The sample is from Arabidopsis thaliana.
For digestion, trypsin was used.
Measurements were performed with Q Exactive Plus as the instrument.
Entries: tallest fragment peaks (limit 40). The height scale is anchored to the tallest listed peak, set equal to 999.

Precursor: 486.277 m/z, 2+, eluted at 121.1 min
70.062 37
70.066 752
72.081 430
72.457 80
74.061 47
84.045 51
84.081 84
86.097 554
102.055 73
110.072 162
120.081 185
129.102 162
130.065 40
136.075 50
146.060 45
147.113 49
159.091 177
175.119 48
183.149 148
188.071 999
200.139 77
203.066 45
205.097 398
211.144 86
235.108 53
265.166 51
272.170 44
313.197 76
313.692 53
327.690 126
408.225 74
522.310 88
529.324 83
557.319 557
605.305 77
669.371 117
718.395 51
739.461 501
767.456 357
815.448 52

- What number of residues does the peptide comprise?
  It has 8 residues.

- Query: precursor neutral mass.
  The neutral mass is 970.539 Da, from (m/z − 1.00728) × 2.

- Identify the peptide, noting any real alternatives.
  1) GVRPFPLW - 95%

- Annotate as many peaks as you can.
  205.10 y1 +W, 815.45 y6, 408.23 y6^2, 313.20 b3 +GVR, 557.32 b5 +PF, 327.69 b6^2 +P, 767.46 b7 +L, 129.10 a2, 529.32 a5, 739.46 a7, 183.15 int PL-28, 211.14 int PL, 70.07 immonium P, 72.08 immonium V, 86.10 immonium L/I, 120.08 immonium F, 159.09 immonium W

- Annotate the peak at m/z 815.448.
  m/z 815.448 is y6: the last 6 residues (RPFPLW), charge 1+.